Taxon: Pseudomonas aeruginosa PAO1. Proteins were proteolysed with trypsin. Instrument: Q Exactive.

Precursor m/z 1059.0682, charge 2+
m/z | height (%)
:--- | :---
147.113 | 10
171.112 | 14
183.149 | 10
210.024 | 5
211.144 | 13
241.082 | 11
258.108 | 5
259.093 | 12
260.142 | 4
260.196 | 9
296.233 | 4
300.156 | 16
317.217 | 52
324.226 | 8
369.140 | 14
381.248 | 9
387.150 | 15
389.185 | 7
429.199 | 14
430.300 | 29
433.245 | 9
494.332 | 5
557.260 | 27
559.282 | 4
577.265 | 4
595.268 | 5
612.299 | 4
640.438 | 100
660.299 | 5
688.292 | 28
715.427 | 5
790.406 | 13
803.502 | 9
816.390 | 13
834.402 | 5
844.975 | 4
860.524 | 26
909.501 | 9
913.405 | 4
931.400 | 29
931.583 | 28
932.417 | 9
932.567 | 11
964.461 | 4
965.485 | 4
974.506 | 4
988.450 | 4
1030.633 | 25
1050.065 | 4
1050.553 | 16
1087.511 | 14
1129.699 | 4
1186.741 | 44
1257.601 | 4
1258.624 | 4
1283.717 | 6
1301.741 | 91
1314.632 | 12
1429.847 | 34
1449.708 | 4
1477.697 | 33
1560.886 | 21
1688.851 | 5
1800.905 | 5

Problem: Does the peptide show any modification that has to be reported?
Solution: Yes, report deamidation on N8.

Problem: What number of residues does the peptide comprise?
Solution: It contains 20 residues.

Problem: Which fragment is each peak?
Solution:
y1: 147.113
b2: 171.112
internal PL-CO: 183.149
internal PL: 211.144
internal EE-H2O: 241.082
internal EQ: 258.108
internal EE: 259.093
internal MK: 260.142
y2: 260.196
b3: 300.156
y3: 317.217
internal PLI: 324.226
internal EEQ-H2O: 369.140
internal PLIG: 381.248
internal EEQ: 387.150
internal AGYP: 389.185
b4: 429.199
y4: 430.300
internal PLIGL: 494.332
b5: 557.260
y6: 640.438
a6: 660.299
b6: 688.292
y14 2+: 715.427
y7: 803.502
b7: 816.390
y16 2+: 844.975
y8: 860.524
y17 2+: 909.501
b8-H2O: 913.405
y18-NH3 2+: 965.485
b9: 988.450
y10: 1030.633
parent-H2O 2+: 1050.065
parent-NH3 2+: 1050.553
b10: 1087.511
y11: 1129.699
y12: 1186.741
b12: 1257.601
y13: 1301.741
b13: 1314.632
y14: 1429.847
a14: 1449.708
b14: 1477.697
y15: 1560.886
b17: 1800.905

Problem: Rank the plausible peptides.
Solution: GIEEQMKN(deam)GVVAGYPLIGLK (high)

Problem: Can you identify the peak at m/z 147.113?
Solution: m/z 147.113 is assigned as y1, that is, the last residue (K), charge 1+.